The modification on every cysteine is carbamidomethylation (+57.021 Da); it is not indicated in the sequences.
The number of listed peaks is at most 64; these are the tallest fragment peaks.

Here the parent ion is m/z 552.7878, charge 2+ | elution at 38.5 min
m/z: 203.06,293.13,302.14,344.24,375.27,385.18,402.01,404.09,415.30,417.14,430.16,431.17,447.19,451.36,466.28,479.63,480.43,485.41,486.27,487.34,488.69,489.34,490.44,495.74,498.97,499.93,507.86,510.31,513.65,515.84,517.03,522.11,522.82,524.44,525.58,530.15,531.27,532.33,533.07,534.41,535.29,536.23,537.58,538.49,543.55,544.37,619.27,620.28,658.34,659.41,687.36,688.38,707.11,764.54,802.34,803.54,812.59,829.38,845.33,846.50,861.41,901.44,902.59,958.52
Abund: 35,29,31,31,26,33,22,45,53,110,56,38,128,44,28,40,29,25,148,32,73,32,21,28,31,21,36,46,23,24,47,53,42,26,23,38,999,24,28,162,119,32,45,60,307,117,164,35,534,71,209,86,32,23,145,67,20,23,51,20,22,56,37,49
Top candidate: AGFK[Carbamyl]PGEEVK 0.90
Precursor mass error: -0.1 ppm; Explained intensity: 24%; Backbone bonds with an ion: 3 of 9; Source protein: Enolase (eno, P37869); Protein's organism: Bacillus subtilis; Neutral mass: 1103.561 Da; Order not shown by the fragments: A1-F3, P5-E7, E8-K10
Assignments: y3 at 375.27; b4 at 447.19; y4-H2O at 486.27; prec-H2O²⁺ at 543.55; y6 at 658.34; y6 13C at 659.41; y7 at 829.38

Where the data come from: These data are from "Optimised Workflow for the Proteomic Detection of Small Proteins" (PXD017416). Source organism: Bacillus subtilis subsp. subtilis str. 168. Conditions of this sample: strain: 168 trp+; material: cells; extract: Lys-C digest; method: LTQ Orbitrap Elite, CID. Fragmentation was carried out by CID. Low-resolution MS/MS; allow 0.5 m/z on fragment masses.